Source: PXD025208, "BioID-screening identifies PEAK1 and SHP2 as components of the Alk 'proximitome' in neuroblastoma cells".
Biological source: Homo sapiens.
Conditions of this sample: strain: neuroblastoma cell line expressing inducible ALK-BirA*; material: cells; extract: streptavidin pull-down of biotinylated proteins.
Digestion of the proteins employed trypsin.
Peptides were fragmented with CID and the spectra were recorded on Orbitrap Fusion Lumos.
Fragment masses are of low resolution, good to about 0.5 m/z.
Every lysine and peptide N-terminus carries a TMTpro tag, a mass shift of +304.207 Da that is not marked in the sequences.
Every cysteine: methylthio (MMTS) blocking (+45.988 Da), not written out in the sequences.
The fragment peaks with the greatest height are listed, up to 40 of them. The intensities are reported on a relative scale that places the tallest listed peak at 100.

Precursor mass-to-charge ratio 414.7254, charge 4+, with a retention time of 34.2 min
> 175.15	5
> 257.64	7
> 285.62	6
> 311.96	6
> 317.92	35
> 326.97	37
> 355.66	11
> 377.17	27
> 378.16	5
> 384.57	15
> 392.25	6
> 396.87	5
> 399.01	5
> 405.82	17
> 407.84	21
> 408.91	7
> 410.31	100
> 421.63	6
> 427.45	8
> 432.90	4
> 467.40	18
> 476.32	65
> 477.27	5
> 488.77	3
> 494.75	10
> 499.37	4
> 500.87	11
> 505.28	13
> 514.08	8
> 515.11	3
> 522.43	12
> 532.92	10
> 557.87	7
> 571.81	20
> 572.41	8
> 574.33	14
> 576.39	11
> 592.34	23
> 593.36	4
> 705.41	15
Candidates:
1) SLSIHSNVHSDR (99%)
Modified residues: only the fixed ones; Chemical formula: C63[13C]7H115N21[15N]2O23; Monoisotopic mass: 1654.8712 Da; Precursor error: +0.8 ppm; Share of listed intensity explained: 75%; Bond coverage: 9 of 11; From protein: Centrosome-associated protein 350 (CEP350, Q5VT06); Residues: 2443-2454; Precursor neutral mass: 1654.872 Da
Peak identities: y1 (175.15); y3 (377.17); y4++ (257.64); y7++ (407.84); y8++ (476.32); y8+++ (317.92); y9++ (532.92); y10++ (576.39); y10+++ (384.57); b1 (392.25); b2 (505.28); b3 (592.34); b4 (705.41); b7++ (522.43); b8++ (571.81); b9+++ (427.45); b11+++ (494.75); y8-H2O++ (467.40); b3-H2O (574.33); precursor-H2O++++ (410.31); y3 M+1 (378.16); b3 M+1 (593.36)